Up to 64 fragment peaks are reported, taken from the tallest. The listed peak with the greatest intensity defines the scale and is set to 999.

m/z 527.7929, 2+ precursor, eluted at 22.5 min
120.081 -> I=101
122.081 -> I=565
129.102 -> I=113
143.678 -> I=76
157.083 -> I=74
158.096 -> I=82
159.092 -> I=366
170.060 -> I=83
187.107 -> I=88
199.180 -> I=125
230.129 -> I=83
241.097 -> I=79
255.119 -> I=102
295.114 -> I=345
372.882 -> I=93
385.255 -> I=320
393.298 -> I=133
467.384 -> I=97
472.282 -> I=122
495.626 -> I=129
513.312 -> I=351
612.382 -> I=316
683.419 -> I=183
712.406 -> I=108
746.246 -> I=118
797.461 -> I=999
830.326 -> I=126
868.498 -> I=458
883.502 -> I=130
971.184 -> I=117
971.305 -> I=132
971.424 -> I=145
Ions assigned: {"385.255": "y3", "513.312": "y4", "612.382": "y5", "683.419": "y6", "797.461": "y7", "868.498": "y8", "230.129": "a2", "159.092": "imm W"}
Potential peptides:
- WANAVQPIR (confidence 0.99)
Mods: none | Precursor error: -0.7 ppm | Matched intensity: 48% | Backbone bonds with an ion: 6 of 8 | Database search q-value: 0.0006

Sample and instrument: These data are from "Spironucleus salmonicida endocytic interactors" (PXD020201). Organism of origin: Spironucleus salmonicida. Sample conditions: extract: native anti-HA co-immunoprecipitation eluate. Protease: trypsin. Spectrometer: Orbitrap Fusion Lumos.